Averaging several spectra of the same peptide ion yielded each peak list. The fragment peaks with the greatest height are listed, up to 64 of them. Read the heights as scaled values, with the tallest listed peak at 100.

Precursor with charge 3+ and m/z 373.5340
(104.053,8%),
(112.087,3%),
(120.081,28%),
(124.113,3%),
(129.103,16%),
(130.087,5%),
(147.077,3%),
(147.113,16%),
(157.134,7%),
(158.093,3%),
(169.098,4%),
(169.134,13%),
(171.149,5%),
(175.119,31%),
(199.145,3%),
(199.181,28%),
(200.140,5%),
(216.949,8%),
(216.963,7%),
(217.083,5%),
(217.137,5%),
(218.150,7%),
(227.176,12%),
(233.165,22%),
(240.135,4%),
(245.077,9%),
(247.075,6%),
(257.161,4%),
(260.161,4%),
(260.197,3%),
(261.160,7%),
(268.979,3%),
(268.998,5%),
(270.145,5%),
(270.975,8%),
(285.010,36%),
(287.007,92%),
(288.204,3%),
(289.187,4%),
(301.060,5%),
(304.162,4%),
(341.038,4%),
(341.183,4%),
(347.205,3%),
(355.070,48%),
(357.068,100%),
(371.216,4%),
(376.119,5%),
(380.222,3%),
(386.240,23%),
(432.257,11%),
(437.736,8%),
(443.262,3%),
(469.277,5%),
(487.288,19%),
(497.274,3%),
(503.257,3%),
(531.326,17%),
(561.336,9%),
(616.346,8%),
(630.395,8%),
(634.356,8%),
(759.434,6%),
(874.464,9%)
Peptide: LMDEVVKER, 99%
Modifications: none; Monoisotopic mass: 1117.5801 Da; Cleavages seen: 8 of 8
Peak annotations:
y1 175.119
y2 304.162
y3 432.257
y4 531.326
y5 630.395
y6 759.434
y6++ 380.222
y7 874.464
y7++ 437.736
y8++ 503.257
y1-NH3 158.093
y4-H2O++ 257.161
y6-H2O++ 371.216
a2 217.137
immonium M 104.053
immonium R-NH3 112.087

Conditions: The sample under study is from Escherichia coli. The method of fragmentation was HCD.